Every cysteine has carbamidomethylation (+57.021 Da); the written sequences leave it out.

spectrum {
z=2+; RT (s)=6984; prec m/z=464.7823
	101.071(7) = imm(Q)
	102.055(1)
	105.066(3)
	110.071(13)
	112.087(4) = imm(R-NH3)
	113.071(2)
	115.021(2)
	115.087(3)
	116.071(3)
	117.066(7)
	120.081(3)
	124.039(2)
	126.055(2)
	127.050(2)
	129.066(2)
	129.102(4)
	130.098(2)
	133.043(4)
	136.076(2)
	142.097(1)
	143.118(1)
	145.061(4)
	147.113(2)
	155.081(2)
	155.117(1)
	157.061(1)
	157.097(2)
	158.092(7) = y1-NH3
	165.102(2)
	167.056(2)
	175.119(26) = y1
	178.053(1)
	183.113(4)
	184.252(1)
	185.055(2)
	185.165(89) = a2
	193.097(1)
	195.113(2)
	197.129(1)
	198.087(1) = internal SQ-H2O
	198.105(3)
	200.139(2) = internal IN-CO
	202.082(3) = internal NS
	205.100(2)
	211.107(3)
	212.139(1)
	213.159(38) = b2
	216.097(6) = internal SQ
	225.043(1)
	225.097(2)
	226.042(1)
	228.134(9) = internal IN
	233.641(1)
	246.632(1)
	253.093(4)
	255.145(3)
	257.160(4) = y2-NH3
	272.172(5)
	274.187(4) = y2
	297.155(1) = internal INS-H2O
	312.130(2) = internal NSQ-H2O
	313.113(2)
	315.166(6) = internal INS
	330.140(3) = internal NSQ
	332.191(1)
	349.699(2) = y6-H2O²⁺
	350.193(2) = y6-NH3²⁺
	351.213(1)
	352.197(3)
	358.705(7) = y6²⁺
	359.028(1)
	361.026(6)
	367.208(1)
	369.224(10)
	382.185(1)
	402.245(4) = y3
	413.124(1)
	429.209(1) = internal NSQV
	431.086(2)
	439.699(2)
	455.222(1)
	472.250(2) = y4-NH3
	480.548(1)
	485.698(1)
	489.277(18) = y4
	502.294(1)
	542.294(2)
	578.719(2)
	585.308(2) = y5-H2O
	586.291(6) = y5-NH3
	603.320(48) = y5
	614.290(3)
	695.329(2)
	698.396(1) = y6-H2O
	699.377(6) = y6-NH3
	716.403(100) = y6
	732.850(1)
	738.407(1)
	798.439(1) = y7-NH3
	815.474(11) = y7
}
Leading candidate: LVINSQVR, confident, 99%
Mods: none | Calculated mass: 927.5502 Da | Precursor mass error: -0.1 ppm | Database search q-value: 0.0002 | Source protein: Fatty acid synthase (Bm2014, A0A4E9F532) | Location: 816-823 | Species: Brugia malayi | Precursor neutral mass: 927.550 Da | Stretches of unproven order: none

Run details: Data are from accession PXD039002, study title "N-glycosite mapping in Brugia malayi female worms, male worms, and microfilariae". Sample species: Brugia malayi. The sample: material: whole worms; time: adult male; treatment: PNGase F deglycosylation in 18O water; extract: total tryptic peptides (no enrichment). Proteolytic enzyme: trypsin. Instrument used: Q Exactive.